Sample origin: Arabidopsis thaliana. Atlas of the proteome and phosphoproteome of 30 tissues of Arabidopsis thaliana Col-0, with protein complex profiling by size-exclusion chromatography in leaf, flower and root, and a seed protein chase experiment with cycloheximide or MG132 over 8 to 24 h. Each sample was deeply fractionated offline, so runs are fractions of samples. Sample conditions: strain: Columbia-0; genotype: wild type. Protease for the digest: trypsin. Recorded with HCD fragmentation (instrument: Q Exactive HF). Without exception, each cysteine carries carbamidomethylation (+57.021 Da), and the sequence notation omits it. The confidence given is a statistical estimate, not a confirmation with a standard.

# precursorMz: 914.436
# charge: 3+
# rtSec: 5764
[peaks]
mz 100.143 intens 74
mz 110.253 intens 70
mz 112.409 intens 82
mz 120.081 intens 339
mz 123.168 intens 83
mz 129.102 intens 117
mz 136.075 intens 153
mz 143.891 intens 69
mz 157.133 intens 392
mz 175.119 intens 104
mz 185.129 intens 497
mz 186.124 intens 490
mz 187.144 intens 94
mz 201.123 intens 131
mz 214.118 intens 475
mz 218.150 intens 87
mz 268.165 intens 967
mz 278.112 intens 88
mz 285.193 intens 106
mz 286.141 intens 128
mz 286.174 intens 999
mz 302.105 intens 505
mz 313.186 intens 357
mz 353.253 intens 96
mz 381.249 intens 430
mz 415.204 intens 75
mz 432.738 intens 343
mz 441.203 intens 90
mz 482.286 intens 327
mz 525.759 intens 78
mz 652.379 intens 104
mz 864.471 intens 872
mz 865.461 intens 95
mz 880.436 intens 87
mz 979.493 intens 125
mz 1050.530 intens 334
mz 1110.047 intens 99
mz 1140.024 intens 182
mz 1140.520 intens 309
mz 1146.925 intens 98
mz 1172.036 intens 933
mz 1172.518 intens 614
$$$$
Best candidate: AITLPGEGEIMDM[Oxidation]M[Oxidation]AVADPDAVHAVR (prob. 0.35); alternatively AITLPGEGEIM[Oxidation]DMM[Oxidation]AVADPDAVHAVR (prob. 0.30); alternatively AITLPGEGEIM[Oxidation]DM[Oxidation]MAVADPDAVHAVR (prob. 0.20)
Precursor neutral mass: 2740.286 Da
Ion assignments (top candidate):
a2	157.133
y1	175.119
b2	185.129
b3-18	268.165
internal-VAD	286.141
b3	286.174
b4-18	381.249
y8^2+	432.738
y4	482.286
y6	652.379
y8	864.471
y9	979.493
y10	1050.530
y22-64^2+	1140.024
y22-64^2+ isotope	1140.520
y22^2+	1172.036